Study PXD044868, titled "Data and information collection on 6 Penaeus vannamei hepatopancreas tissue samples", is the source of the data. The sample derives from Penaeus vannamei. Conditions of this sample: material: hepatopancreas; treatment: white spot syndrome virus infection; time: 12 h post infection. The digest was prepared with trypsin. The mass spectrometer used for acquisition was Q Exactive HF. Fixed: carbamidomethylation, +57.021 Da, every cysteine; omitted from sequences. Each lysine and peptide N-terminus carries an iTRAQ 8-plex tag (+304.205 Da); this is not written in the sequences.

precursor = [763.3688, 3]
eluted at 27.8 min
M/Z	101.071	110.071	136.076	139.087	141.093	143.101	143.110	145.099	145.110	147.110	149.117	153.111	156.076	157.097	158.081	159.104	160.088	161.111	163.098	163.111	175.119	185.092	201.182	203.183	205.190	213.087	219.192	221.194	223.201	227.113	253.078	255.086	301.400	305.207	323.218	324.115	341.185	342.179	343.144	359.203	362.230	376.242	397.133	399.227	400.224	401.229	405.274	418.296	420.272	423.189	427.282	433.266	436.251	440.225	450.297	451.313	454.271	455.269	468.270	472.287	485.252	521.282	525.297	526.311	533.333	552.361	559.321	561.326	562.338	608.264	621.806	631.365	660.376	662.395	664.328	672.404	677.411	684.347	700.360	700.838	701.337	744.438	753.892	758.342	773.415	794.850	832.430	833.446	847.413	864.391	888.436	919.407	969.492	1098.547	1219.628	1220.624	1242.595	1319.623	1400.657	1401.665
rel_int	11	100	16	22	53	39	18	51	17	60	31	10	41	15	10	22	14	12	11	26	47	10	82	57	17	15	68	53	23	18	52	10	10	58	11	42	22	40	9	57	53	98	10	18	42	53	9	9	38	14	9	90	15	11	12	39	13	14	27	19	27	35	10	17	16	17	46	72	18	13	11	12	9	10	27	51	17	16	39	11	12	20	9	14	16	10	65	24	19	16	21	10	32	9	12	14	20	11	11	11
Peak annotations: immonium Q (101.071) | immonium H (110.071) | y1 (175.119) | y3-NH3 (342.179) | y3 (359.203) | a1 (405.274) | b1 (433.266) | y4-H2O (454.271) | y4-NH3 (455.269) | y4 (472.287) | y8++ (485.252) | a2 (533.333) | y5 (559.321) | b2 (561.326) | y11++ (621.806) | y6 (672.404) | y13++ (700.838) | y13++ isotope (701.337) | y14++ (758.342) | b4 (773.415) | y7 (832.430) | y16++ (864.391) | b5 (888.436) | y17-H2O++ (919.407) | y8 (969.492) | y9 (1098.547) | y11 (1242.595) | b10 (1319.623) | y13 (1400.657) | y13 isotope (1401.665)
Rank 1: QQPDN(+0.98)SAGSEHCLSLPSR
How sure: 0.99
Could also be: none close
Mods: deamidation on N5
Calculated monoisotopic mass: 2287.0806 Da
Mass error: +1.7 ppm
Protein match: C-type lectin (C7M84_007127, A0A3R7M7S8)
Protein positions: 153-170
Observed mass: 2287.085 Da
Stretches of unproven order: P3-D4, S6-A7, G8-S9, P16-S17